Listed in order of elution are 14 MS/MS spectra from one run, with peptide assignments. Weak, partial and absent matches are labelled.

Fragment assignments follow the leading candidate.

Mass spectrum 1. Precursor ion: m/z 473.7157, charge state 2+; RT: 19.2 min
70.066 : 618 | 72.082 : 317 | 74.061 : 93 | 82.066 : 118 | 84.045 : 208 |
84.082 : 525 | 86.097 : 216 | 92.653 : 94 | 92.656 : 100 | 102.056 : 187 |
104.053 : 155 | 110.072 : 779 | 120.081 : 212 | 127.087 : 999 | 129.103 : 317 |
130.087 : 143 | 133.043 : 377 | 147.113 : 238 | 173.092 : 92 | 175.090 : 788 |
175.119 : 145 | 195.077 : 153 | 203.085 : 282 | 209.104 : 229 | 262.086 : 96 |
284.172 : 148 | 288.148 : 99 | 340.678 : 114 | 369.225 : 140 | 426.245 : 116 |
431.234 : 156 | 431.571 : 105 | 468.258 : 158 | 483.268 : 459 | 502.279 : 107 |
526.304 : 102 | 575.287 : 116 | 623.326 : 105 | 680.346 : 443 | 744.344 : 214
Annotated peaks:
y1: 175.12
y3: 369.23
y4: 426.25
y5: 483.27
y8: 744.34
b2: 203.09
y7-64: 623.33
y8-64: 680.35
a2: 175.09
internal-GGM(ox): 262.09
imm(P): 70.07
imm(M): 104.05
Leading candidate: AMGGM(ox)GGPPR
Assignment confidence: 99%
PTMs: oxidation on M5
Calculated mass: 945.4161 Da
Explained intensity: 35%
Bonds covered: 5 of 9

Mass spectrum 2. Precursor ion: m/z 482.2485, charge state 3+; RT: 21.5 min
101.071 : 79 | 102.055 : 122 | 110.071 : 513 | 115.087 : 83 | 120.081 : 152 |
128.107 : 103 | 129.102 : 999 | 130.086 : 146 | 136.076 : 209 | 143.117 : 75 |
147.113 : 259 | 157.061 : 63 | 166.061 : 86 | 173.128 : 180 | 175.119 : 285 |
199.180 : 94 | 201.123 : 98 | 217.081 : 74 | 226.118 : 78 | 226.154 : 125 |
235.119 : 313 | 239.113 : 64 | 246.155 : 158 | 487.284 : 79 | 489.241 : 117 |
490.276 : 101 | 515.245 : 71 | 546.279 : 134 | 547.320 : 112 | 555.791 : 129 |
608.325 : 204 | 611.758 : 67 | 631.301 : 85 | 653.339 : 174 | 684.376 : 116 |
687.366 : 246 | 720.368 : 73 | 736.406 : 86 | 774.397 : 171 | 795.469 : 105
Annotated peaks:
y1: 175.12
y2: 246.16
y5: 547.32
y6: 684.38
b2: 235.12
y10-18(2+): 546.28
imm(H): 110.07
Leading candidate: PHTPNVDHSTLAR
Assignment confidence: 75%

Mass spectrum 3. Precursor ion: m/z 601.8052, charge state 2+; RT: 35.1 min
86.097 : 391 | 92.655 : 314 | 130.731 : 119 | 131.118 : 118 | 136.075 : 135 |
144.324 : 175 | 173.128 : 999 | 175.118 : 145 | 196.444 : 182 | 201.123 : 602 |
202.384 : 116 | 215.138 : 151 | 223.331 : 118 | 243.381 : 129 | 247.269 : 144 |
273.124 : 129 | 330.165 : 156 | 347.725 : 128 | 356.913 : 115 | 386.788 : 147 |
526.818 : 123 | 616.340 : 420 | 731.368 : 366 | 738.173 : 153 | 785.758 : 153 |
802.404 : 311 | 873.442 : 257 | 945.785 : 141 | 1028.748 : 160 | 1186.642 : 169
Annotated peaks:
y1: 175.12
y5: 616.34
y6: 731.37
y7: 802.40
y8: 873.44
b2: 201.12
b3: 330.17
a2: 173.13
imm(L/I): 86.10
Leading candidate: SLEAAN(deam)AQLER
Assignment confidence: 99%
PTMs: deamidation on N6
Calculated mass: 1201.5939 Da
Explained intensity: 54%
Bonds covered: 6 of 10

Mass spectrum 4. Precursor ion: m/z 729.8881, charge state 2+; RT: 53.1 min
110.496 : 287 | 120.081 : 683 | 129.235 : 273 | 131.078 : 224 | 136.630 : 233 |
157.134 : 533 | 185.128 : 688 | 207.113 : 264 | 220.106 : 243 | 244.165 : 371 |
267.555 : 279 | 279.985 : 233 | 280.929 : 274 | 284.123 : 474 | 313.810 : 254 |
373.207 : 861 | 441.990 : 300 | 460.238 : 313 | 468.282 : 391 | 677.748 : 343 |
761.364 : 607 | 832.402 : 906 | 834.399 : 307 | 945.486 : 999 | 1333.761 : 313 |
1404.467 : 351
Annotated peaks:
y3: 373.21
y4: 460.24
y7: 761.36
y8: 832.40
y9: 945.49
b2: 185.13
a2: 157.13
Leading candidate: LAETVLATEASPEK
Assignment confidence: 90%
PTMs: none
Calculated mass: 1457.7613 Da
Explained intensity: 45%
Bonds covered: 6 of 13

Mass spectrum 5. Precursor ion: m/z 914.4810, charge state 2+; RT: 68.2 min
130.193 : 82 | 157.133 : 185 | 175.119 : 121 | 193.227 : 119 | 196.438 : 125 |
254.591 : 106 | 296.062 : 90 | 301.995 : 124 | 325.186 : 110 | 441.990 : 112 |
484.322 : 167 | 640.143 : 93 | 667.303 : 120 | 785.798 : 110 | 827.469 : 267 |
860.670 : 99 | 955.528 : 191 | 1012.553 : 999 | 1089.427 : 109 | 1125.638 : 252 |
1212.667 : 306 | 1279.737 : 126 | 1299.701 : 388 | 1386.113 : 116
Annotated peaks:
y1: 175.12
y4: 484.32
y8: 827.47
y10: 955.53
y11: 1012.55
y12: 1125.64
y13: 1212.67
y14: 1299.70
b4-18: 325.19
a2: 157.13
Leading candidate: AISADASSIGGAGAQSPVLR
Assignment confidence: 90%
PTMs: none
Calculated mass: 1826.9486 Da
Explained intensity: 66%
Bonds covered: 8 of 19

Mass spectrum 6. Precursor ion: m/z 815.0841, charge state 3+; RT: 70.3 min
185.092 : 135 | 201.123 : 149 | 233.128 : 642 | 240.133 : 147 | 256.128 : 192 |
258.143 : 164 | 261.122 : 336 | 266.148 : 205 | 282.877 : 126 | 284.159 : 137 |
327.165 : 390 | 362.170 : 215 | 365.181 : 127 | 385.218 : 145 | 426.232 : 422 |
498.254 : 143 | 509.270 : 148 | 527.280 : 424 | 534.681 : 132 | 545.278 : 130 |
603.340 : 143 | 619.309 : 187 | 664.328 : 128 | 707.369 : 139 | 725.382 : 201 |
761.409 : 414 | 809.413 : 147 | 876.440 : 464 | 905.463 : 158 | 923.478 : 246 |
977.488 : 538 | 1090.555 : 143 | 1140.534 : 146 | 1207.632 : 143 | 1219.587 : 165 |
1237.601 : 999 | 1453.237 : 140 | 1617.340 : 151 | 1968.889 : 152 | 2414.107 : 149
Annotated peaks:
y5: 603.34
y7: 761.41
y8: 876.44
y9: 977.49
y10: 1140.53
y11: 1237.60
y11(2+): 619.31
b2: 185.09
b3: 256.13
b4: 327.17
b5: 426.23
b6: 527.28
b8: 725.38
b10: 923.48
y2-17: 258.14
y3-18: 385.22
y11-18: 1219.59
b6-18: 509.27
b8-18: 707.37
b10-18: 905.46
prec-17(3+): 809.41
internal-VT: 201.12
internal-PY-28: 233.13
internal-PAA: 240.13
internal-PY: 261.12
internal-PSV-18: 266.15
internal-PSV: 284.16
internal-PYT: 362.17
Leading candidate: SPAAVTPTPTPSVPYTN(deam)GTTVQQK
Assignment confidence: 98%
PTMs: deamidation on N17
Calculated mass: 2442.2278 Da
Explained intensity: 82%
Bonds covered: 13 of 23

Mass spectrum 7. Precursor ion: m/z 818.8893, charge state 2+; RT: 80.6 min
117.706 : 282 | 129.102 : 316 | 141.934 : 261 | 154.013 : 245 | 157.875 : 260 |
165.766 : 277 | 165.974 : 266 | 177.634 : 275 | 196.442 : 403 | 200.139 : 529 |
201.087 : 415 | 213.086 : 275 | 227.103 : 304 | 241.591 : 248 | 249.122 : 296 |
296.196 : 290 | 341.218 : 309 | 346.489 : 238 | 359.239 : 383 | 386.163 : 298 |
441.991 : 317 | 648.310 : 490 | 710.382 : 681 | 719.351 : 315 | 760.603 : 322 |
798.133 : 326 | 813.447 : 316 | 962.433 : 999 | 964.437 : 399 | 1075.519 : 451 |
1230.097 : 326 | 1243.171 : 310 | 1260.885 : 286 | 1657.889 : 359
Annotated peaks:
y3: 359.24
y6: 648.31
y7: 719.35
y9: 962.43
y10: 1075.52
b2: 249.12
internal-NEAA: 386.16
Leading candidate: FTGQQINEAACDLAR
Assignment confidence: 90%
PTMs: none
Calculated mass: 1635.7675 Da
Explained intensity: 27%
Bonds covered: 6 of 14

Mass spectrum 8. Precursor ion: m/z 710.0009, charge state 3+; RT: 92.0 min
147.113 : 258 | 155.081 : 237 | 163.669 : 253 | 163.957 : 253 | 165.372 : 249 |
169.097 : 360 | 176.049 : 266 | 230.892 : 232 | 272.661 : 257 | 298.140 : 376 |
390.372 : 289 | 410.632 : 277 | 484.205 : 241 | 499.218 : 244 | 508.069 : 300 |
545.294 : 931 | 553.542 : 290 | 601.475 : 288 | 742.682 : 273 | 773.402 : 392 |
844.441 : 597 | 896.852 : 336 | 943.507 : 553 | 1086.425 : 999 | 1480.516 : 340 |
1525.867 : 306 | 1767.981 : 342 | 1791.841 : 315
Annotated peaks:
y1: 147.11
y5: 545.29
y7: 773.40
y8: 844.44
y9: 943.51
b2: 169.10
b5: 499.22
b10: 1086.43
internal-PAE: 298.14
Leading candidate: PANSEELDDDVVADLPAETK
Assignment confidence: 90%
PTMs: none
Calculated mass: 2126.9855 Da
Explained intensity: 47%
Bonds covered: 8 of 19

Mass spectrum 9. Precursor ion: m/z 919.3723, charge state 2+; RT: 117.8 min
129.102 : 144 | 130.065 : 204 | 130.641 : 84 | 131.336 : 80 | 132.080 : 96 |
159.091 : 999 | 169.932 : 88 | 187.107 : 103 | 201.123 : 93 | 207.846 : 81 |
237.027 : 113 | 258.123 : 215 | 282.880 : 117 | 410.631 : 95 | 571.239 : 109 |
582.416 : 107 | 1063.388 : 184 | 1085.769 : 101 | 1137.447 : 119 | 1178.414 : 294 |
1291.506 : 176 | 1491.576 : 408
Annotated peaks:
b9: 1063.39
b10: 1178.41
b11: 1291.51
b13: 1491.58
internal-AW: 258.12
imm(W): 159.09
Leading candidate: KEEDEDDMADLEAWAA
Assignment confidence: 90%
PTMs: none
Calculated mass: 1836.7360 Da
Explained intensity: 57%
Bonds covered: 4 of 15

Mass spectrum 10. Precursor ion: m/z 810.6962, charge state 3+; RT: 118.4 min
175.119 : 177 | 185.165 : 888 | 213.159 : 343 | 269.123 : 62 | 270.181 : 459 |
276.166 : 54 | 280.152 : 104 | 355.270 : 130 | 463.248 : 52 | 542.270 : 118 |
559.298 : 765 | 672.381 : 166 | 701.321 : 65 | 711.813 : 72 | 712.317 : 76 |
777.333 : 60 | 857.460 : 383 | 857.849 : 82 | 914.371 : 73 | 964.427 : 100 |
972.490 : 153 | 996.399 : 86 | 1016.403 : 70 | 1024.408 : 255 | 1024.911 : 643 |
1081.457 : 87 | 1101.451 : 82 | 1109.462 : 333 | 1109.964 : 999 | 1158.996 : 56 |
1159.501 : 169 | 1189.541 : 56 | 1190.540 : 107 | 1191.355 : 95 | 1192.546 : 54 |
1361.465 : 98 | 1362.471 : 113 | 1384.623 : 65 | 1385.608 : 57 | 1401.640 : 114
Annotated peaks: none
Leading candidate: no reliable match

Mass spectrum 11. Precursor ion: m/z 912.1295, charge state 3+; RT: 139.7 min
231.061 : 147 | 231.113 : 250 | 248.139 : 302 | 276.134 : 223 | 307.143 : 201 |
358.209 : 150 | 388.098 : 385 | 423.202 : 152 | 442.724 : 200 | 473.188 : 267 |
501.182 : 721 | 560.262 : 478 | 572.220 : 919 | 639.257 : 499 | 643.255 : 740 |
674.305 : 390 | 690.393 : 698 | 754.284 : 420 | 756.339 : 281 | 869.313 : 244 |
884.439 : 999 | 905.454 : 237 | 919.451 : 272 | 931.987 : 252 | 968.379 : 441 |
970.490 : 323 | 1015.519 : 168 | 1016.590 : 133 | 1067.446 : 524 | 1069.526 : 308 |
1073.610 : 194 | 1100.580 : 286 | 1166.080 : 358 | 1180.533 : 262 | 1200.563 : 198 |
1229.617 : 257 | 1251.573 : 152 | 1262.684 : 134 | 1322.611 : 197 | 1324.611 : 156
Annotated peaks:
y6: 690.39
y9: 1016.59
y10: 1073.61
b2: 276.13
b3: 423.20
y18-18(2+): 1015.52
b10-17: 1324.61
a2: 248.14
prec-17(3+): 905.45
Leading candidate: QFFFNWLDKDESTGPTKPFITGR isolated at M+3
Assignment confidence: 60%

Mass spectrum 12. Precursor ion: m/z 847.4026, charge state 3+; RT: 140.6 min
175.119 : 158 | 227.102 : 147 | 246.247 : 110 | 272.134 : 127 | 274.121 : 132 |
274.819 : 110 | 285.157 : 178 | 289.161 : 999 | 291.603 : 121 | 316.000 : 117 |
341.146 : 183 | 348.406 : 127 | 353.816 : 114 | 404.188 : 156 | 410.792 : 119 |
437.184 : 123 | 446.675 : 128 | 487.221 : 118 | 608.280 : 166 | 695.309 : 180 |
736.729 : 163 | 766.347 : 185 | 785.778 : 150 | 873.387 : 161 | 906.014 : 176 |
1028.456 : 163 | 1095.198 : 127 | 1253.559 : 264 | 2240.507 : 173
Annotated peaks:
y1: 175.12
y2: 289.16
y3: 404.19
y5: 608.28
y6: 695.31
y7: 766.35
y11: 1253.56
b3: 285.16
y2-17: 272.13
b8-17: 873.39
internal-PE: 227.10
internal-NPE: 341.15
Leading candidate: VANLGQC(cam)FVAINPENFASGFN(deam)NR
Assignment confidence: 90%
PTMs: carbamidomethylation on C7 and deamidation on N21
Calculated mass: 2539.1914 Da
Explained intensity: 56%
Bonds covered: 8 of 22

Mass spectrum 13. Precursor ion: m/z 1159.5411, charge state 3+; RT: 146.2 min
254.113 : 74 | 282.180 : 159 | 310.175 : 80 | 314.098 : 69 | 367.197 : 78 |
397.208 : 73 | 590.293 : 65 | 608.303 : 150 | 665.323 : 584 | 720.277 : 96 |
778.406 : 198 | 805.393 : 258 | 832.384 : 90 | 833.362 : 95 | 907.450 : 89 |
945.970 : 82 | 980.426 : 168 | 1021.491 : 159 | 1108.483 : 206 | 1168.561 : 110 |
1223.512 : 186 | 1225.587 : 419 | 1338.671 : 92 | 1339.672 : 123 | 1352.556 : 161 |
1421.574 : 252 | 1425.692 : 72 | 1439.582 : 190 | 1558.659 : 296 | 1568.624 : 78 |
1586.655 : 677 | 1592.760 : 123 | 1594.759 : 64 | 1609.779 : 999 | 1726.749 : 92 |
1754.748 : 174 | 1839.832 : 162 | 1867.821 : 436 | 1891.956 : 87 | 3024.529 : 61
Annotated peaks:
y2: 310.18
y3: 397.21
y5: 608.30
y6: 665.32
y7: 778.41
y8: 907.45
y9: 1021.49
y10: 1168.56
y11: 1225.59
y12: 1338.67
y13: 1425.69
y15: 1609.78
y15(2+): 805.39
b6: 720.28
b7: 833.36
b8: 980.43
b9: 1108.48
b10: 1223.51
b11: 1352.56
b12: 1439.58
b13: 1586.66
b15: 1754.75
b16: 1867.82
y5-18: 590.29
y15-17: 1592.76
b12-18: 1421.57
a13: 1558.66
a15: 1726.75
a16: 1839.83
internal-PAL: 282.18
y12 iso1: 1339.67
Leading candidate: C(pyrocam)FESGRLFQDESFPALPSSLGFNELGPNSYK
Assignment confidence: 65%

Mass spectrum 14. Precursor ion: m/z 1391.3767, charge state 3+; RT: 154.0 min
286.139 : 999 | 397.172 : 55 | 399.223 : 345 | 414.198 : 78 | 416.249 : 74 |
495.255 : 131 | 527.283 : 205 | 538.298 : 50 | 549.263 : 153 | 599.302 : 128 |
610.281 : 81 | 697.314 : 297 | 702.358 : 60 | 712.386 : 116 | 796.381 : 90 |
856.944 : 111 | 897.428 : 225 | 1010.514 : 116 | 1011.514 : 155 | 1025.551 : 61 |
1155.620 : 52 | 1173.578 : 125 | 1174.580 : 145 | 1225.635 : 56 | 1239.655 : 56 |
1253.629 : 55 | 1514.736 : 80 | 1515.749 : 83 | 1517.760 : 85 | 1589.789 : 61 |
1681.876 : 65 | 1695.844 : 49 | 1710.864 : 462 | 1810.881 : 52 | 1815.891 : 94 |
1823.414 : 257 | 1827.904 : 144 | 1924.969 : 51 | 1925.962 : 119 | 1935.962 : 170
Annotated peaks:
y4: 495.26
y5: 610.28
y6: 697.31
y7: 796.38
y8: 897.43
y9: 1010.51
y10: 1173.58
y13: 1514.74
y15: 1710.86
y17: 1924.97
y31(2+): 1695.84
y34(2+): 1823.41
b3: 286.14
b4: 399.22
b5: 527.28
internal-PVNNL: 538.30
y10 iso1: 1174.58
y13 iso1: 1515.75
Leading candidate: DGLLQPGTTLELLEAQAASGFIVDPVNNLYLTVSDAYNK, carrying a sodium ion in place of a proton (+21.982 Da) at an undetermined site
Assignment confidence: 40%

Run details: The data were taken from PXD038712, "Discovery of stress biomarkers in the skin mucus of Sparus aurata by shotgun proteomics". The sample material stems from Sparus aurata. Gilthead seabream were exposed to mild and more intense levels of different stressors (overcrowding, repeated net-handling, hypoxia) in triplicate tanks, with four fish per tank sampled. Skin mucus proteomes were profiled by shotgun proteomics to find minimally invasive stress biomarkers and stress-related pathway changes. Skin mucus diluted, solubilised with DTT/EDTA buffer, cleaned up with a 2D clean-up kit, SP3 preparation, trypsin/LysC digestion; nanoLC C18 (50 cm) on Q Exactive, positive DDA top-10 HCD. Experimental condition: material: skin mucus; treatment: hypoxia. Proteins were subjected to digestion with trypsin. Instrument for these spectra: Q Exactive.